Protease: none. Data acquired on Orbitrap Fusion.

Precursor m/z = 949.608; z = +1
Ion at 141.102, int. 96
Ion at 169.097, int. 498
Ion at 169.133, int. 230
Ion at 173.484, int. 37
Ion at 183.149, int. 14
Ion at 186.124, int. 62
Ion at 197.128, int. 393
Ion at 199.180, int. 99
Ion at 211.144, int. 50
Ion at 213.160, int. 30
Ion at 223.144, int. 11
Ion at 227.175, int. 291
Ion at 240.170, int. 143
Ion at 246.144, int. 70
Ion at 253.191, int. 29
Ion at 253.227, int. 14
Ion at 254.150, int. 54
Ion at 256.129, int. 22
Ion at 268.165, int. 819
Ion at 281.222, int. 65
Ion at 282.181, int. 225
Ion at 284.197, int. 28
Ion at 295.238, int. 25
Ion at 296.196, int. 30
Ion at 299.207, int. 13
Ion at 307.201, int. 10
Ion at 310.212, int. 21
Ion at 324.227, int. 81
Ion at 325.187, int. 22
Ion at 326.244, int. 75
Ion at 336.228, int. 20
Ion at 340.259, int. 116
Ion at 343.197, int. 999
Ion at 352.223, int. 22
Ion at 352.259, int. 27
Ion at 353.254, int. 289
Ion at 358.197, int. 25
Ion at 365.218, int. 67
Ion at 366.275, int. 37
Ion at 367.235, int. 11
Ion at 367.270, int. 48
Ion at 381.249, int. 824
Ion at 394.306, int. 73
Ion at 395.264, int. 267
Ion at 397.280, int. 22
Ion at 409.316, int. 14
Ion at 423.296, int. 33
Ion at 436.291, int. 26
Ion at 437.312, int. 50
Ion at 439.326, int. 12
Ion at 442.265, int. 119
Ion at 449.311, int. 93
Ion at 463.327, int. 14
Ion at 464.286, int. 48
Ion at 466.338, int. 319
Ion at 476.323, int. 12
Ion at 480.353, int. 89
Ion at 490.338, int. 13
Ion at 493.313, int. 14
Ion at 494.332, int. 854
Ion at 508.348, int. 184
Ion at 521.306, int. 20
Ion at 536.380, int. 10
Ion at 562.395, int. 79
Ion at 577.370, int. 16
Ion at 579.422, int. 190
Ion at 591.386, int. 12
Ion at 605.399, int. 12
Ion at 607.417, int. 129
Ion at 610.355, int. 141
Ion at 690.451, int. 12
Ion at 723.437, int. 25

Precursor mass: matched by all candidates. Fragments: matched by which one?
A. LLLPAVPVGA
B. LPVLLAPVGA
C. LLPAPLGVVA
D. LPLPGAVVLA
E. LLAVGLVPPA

The answer is A.

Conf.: very strong, 99%
Matched peaks: 246.14 = y3 +VGA; 343.20 = y4 +P; 442.27 = y5 +V; 610.36 = y7 +PA; 723.44 = y8 +L; 227.18 = b2 +LL; 340.26 = b3 +L; 437.31 = b4 +P; 508.35 = b5 +A; 607.42 = b6 +V; 325.19 = y4-H2O; 490.34 = b5-H2O; 199.18 = a2; 409.32 = a4; 480.35 = a5; 579.42 = a6; 254.15 = int. PVG; 268.17 = int. PAV; 282.18 = int. LPA; 296.20 = int. VPV; 324.23 = int. LLP; 365.22 = int. PAVP; 367.24 = int. AVPV; 381.25 = int. LPAV; 395.26 = int. LLPA; 464.29 = int. PAVPV; 521.31 = int. PAVPVG